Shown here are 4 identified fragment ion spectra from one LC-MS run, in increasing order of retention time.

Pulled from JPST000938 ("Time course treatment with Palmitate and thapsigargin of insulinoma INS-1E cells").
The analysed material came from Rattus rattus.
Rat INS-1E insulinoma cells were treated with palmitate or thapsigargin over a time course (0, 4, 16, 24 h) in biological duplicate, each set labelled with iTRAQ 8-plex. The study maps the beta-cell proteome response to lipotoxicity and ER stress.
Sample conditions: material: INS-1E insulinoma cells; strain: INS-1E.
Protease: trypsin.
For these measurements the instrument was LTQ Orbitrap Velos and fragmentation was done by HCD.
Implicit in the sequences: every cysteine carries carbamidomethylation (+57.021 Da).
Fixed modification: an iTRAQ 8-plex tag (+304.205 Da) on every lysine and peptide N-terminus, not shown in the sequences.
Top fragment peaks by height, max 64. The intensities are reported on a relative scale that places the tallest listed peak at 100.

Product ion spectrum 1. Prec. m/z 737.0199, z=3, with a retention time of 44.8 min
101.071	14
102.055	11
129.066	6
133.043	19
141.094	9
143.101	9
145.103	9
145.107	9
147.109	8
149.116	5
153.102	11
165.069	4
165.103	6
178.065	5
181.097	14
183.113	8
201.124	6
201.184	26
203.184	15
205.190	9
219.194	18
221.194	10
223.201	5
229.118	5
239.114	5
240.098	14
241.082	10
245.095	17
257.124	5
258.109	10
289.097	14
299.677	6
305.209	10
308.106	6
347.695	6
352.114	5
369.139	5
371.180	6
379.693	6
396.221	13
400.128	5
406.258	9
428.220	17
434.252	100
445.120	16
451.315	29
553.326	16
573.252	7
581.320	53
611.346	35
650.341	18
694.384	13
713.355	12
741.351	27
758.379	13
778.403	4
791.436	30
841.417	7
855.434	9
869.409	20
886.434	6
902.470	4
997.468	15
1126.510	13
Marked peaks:
451.315 → y1
611.346 → y2
758.379 → y3
379.693 → y3²⁺
855.434 → y4
428.220 → y4²⁺
434.252 → b1
581.320 → b2
741.351 → b3
869.409 → b4
997.468 → b5
1126.510 → b6
694.384 → y3-CH4SO
347.695 → y3-CH4SO²⁺
371.180 → y3-NH3²⁺
791.436 → y4-CH4SO
396.221 → y4-CH4SO²⁺
406.258 → a1
553.326 → a2
713.355 → a3
841.417 → a4
201.124 → int. EV-CO
229.118 → int. EV
240.098 → int. QE-H2O
245.095 → int. PM[Oxidation]
257.124 → int. QQ
258.109 → int. QE
289.097 → int. CQ
308.106 → int. FC
101.071 → imm(Q)
102.055 → imm(E)
133.043 → imm(C(cam))
305.209 → cleaved tag
Peptide call: EFCQQEVEPM[Oxidation]CK
Reliability: confident

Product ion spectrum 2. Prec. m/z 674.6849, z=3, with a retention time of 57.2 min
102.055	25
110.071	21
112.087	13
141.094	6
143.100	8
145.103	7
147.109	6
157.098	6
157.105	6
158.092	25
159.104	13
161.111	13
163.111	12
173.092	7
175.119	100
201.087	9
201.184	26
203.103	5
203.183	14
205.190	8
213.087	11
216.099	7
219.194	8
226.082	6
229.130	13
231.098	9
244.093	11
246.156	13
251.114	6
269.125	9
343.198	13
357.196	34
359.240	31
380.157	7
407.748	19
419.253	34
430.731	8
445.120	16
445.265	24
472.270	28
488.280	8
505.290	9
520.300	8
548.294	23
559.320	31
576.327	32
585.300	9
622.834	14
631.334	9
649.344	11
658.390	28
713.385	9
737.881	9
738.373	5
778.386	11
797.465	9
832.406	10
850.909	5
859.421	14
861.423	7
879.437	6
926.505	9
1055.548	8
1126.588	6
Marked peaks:
175.119 → y1
246.156 → y2
359.240 → y3
488.280 → y4
559.320 → y5
658.390 → y6
407.748 → y7²⁺
472.270 → y8²⁺
622.834 → y11²⁺
737.881 → y13²⁺
419.253 → b1
548.294 → b2
649.344 → b3
778.386 → b4
879.437 → b5
832.406 → b12²⁺
157.105 → y1-H2O
158.092 → y1-NH3
229.130 → y2-NH3
797.465 → y7-NH3
926.505 → y8-NH3
1055.548 → y9-NH3
1126.588 → y10-NH3
631.334 → b3-H2O
861.423 → b5-H2O
520.300 → a2
173.092 → int. TA
201.087 → int. AE
203.103 → int. ET-CO
213.087 → int. ET-H2O
231.098 → int. ET
102.055 → imm(E)
112.087 → imm(R-NH3)
738.373 → y13²⁺ 13C
Peptide call: NETETAEERVAELAR
Reliability: confident

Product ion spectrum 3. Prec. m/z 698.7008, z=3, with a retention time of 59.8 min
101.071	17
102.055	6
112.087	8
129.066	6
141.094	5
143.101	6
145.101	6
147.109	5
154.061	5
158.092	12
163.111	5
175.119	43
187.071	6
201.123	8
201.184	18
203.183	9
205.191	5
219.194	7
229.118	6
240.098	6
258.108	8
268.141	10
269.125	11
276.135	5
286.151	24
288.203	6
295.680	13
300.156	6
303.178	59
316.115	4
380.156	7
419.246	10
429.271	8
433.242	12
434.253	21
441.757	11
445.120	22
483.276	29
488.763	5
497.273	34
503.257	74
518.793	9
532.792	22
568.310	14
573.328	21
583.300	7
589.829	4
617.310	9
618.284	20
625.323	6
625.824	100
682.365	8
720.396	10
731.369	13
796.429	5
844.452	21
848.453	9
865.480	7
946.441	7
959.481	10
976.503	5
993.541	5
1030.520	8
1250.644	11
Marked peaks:
175.119 → y1
303.178 → y2
503.257 → y4
618.284 → y5
731.369 → y6
844.452 → y7
959.481 → y8
1030.520 → y9
434.253 → b1
295.680 → b2²⁺
865.480 → b4
433.242 → b4²⁺
993.541 → b5
497.273 → b5²⁺
532.792 → b6²⁺
568.310 → b7²⁺
1250.644 → b8
625.824 → b8²⁺
682.365 → b9²⁺
796.429 → b11²⁺
158.092 → y1-NH3
286.151 → y2-NH3
573.328 → b2-NH3
720.396 → b3-NH3
848.453 → b4-NH3
488.763 → b5-NH3²⁺
617.310 → b8-NH3²⁺
187.071 → int. AD
201.123 → int. DL-CO
229.118 → int. DL
240.098 → int. EQ-H2O
258.108 → int. EQ
276.135 → int. FQ
300.156 → int. ADL
316.115 → int. DAE
101.071 → imm(Q)
102.055 → imm(E)
112.087 → imm(R-NH3)
Peptide call: ERFQQAADLIDAEQR
Reliability: confident

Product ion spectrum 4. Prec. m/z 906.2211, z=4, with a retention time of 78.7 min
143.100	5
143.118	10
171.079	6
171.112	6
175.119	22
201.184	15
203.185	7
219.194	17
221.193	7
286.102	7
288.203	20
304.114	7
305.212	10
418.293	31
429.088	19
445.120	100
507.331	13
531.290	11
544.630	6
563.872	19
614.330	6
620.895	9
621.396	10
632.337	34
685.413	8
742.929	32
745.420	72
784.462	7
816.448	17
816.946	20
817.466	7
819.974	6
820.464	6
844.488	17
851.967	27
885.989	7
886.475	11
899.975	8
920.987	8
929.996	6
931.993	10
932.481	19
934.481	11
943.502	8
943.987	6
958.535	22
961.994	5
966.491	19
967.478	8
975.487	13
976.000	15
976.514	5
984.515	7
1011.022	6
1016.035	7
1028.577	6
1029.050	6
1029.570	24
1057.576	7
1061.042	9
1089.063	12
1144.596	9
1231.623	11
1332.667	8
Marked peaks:
175.119 → y1
288.203 → y2
531.290 → y4
632.337 → y5
745.420 → y6
844.488 → y7
958.535 → y8
1029.570 → y9
1144.596 → y10
1231.623 → y11
1332.667 → y12
418.293 → b1
507.331 → b3²⁺
563.872 → b4²⁺
620.895 → b5²⁺
685.413 → b6²⁺
742.929 → b7²⁺
816.448 → b8²⁺
851.967 → b9²⁺
931.993 → b10²⁺
975.487 → b11²⁺
1089.063 → b14²⁺
614.330 → y5-H2O
966.491 → b11-H2O²⁺
1016.035 → b12-H2O²⁺
143.118 → int. VA-CO
171.112 → int. VA
286.102 → int. TSD-H2O
304.114 → int. TSD
305.212 → cleaved tag
621.396 → b5²⁺ 13C
816.946 → b8²⁺ 13C
932.481 → b10²⁺ 13C
976.000 → b11²⁺ 13C
976.514 → b11²⁺ 13C2
Peptide call: IYKLNEDM[Oxidation]ACSVAGITSDANVLTNELR
Reliability: confident